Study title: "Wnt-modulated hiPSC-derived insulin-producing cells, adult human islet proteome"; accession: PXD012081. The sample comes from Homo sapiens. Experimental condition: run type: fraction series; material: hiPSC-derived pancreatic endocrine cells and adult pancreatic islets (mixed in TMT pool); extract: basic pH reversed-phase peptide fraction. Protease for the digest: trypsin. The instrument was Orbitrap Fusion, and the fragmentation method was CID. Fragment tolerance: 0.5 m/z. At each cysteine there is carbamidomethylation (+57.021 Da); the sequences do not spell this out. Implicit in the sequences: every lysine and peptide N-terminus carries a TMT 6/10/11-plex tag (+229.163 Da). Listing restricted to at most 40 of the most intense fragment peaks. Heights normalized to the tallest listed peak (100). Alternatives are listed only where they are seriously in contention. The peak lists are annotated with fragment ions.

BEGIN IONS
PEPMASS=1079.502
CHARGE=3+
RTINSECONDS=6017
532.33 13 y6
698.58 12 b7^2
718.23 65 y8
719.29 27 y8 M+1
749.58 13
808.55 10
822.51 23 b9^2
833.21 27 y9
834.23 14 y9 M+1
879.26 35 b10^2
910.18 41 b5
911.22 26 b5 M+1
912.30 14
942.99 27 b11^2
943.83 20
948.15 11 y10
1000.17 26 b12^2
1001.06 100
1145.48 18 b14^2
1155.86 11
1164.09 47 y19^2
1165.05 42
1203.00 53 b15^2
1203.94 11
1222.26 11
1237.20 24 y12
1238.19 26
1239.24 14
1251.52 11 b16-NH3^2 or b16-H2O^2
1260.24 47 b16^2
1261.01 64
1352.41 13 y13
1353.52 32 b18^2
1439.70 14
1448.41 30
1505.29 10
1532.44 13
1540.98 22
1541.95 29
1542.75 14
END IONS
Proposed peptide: IYCEDKQTFLQDCEDDGETAAGGR
Probability: 0.90
Not ruled out: none
Modifications: only the fixed ones
Monoisotopic mass: 3235.4804 Da
Explained intensity: 56%
Cleavages seen: 10 of 23
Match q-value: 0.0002
Organism: Homo sapiens
Measured neutral mass: 3235.484 Da